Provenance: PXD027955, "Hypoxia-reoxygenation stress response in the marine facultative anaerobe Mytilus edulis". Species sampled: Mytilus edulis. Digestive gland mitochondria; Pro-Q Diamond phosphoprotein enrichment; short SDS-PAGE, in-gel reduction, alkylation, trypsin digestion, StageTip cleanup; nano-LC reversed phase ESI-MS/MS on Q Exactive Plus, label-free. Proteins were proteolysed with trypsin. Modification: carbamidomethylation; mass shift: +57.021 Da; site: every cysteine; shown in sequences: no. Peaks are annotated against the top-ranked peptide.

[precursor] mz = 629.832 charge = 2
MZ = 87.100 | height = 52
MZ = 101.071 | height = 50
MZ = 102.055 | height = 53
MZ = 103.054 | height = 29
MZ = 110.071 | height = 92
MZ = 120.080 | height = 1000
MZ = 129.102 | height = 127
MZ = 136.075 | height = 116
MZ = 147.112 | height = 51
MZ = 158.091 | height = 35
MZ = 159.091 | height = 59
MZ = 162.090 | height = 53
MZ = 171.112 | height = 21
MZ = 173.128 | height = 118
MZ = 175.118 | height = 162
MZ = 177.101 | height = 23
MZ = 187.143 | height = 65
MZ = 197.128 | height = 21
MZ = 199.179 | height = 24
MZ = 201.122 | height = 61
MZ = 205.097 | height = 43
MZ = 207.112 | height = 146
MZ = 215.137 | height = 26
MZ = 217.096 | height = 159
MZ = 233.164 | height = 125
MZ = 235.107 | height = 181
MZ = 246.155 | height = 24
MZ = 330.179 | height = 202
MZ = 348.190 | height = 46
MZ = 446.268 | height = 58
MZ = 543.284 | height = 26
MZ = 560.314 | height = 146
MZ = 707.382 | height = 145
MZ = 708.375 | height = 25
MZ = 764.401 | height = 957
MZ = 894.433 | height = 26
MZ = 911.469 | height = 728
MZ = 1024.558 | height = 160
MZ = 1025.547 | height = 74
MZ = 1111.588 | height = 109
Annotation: 175.118 -> y1, 246.155 -> y2, 446.268 -> y4, 560.314 -> y5, 707.382 -> y6, 764.401 -> y7, 911.469 -> y8, 1024.558 -> y9, 1111.588 -> y10, 235.107 -> b2, 348.190 -> b3, 158.091 -> y1-17, 543.284 -> y5-17, 217.096 -> b2-18, 330.179 -> b3-18, 207.112 -> a2, 171.112 -> int(VA), 173.128 -> int(SL-28), 177.101 -> int(FG-28), 201.122 -> int(SL), 205.097 -> int(FG), 120.080 -> Imm-F
Candidate peptides:
- FSLFGFNTVAR - 99%
Explained intensity: 81%
Backbone bonds with an ion: 9 of 10
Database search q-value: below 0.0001
Organism: Mytilus edulis
Order not fixed by the main ion series: T8-V9